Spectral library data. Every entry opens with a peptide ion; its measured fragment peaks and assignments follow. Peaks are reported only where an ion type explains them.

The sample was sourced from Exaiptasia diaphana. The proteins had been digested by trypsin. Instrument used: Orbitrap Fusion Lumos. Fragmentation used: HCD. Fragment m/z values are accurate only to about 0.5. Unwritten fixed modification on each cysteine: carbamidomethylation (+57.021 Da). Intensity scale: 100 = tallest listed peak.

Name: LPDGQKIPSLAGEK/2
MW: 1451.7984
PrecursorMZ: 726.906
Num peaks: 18
129.2 56 y1-H2O
147.2 25 y1
183.3 17 a2
258.2 28 y2-H2O
333.2 23 y3
404.3 14 y4
511.3 14 b5
564.5 18 y11^2
621.4 18 b6-H2O
639.3 33 b6
640.4 17 b6+i
670.5 48 y13^2
701.5 86 y7
702.5 31 y7+i
752.5 19 b7
814.6 27 y8
849.5 100 b8
942.6 18 y9
Match confidence: very high, 99%

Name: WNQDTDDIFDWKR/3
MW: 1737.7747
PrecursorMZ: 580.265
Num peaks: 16
120.1 69 F immonium
159.1 97 W immonium
175.1 50 y1
376.4 30 y5^2
433.1 29 y6^2
489.4 46 y3
527.2 22 b4-NH3
548.0 24 y8^2
574.6 34 parent-H2O^3
598.4 31 y9^2
604.4 62 y4
605.5 24 y4+i
628.3 23 b5-NH3
645.4 29 b5
751.4 100 y5
752.4 63 y5+i
Match confidence: very high, 99%

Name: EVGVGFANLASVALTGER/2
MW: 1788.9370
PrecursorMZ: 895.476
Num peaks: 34
120.2 29 F immonium
175.1 38 y1
201.2 28 a2
211.1 28 b2-H2O
229.2 21 b2
268.1 19 b3-H2O
286.2 42 b3
304.2 17 y2
357.3 21 a4
361.2 19 y3
367.2 26 b4-H2O
385.2 19 b4
424.3 30 b5-H2O
462.3 30 y4
571.3 17 b6-H2O
575.4 24 y5
646.4 43 y6
647.4 16 y6+i
745.5 22 y7
832.5 66 y8
833.5 32 y8+i
869.5 18 b9-H2O
903.6 100 y9
904.6 54 y9+i
1016.6 49 y10
1017.6 28 y10+i
1130.6 71 y11
1131.7 51 y11+i
1201.7 79 y12
1202.7 49 y12+i
1348.7 20 y13
1349.8 21 y13+i
1405.8 76 y14
1406.8 60 y14+i
Match confidence: very high, 99%

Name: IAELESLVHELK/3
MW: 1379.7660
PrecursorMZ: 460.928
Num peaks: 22
129.1 85 y1-H2O
147.1 82 y1
157.1 98 a2
185.2 89 b2
260.2 74 y2
286.2 30 a3
296.2 27 b3-H2O
314.2 65 b3
361.2 32 y6-NH3^2 or y6-H2O^2
389.3 36 y3
413.3 30 y7^2
526.4 82 y4
527.4 34 y4+i
534.5 42 y9^2
625.4 59 y5
626.4 31 y5+i
634.6 34 y11^2
825.5 100 y7
826.5 53 y7+i
954.6 88 y8
955.6 53 y8+i
1067.6 40 y9
Match confidence: very high, 99%

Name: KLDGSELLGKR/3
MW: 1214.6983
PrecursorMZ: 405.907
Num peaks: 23
158.0 9 y1-NH3
175.1 57 y1
237.3 17 y4^2
286.2 8 y2-NH3
294.1 11 y5^2
303.2 12 y2
360.3 100 y3
361.2 18 y3+i
430.4 17 y8^2
473.4 72 y4
474.4 25 y4+i
487.8 16 y9^2
501.4 11 b5
544.6 14 y10^2
586.4 27 y5
587.5 11 y5+i
630.3 20 b6
698.4 9 y6-NH3
715.6 14 y6
726.4 8 b7-NH3
743.4 18 b7
859.5 13 y8
974.6 11 y9
Match confidence: very high, 99%